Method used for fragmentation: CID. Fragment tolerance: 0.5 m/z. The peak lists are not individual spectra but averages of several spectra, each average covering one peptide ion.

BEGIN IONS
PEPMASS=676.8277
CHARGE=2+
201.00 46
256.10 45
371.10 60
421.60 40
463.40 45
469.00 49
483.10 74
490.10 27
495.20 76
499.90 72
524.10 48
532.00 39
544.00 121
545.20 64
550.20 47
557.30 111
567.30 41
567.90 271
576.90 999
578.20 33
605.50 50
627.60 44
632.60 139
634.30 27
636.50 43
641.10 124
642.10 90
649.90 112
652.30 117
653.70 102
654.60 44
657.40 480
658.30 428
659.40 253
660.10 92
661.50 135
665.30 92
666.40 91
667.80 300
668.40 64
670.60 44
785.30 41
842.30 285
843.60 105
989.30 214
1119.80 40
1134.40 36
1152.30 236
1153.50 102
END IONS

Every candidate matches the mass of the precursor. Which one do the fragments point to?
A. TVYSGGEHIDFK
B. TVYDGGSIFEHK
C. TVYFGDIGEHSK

Chosen: C (TVYFGDIGEHSK). Number of matched b and y ions: 6 for A, 5 for B and 14 for C.

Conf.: near certain
Matched peaks: 371.10: y3 | 557.30: y5 | 785.30: y7 | 842.30: y8 | 421.60: y8^2 | 989.30: y9 | 495.20: y9^2 | 1152.30: y10 | 576.90: y10^2 | 201.00: b2 | 652.30: y6-H2O | 1134.40: y10-H2O | 550.20: b5-H2O | 665.30: b6-H2O | 567.90: b5 or y10-H2O^2 | 667.80: prec-H2O^2 | 1153.50: y10 iso1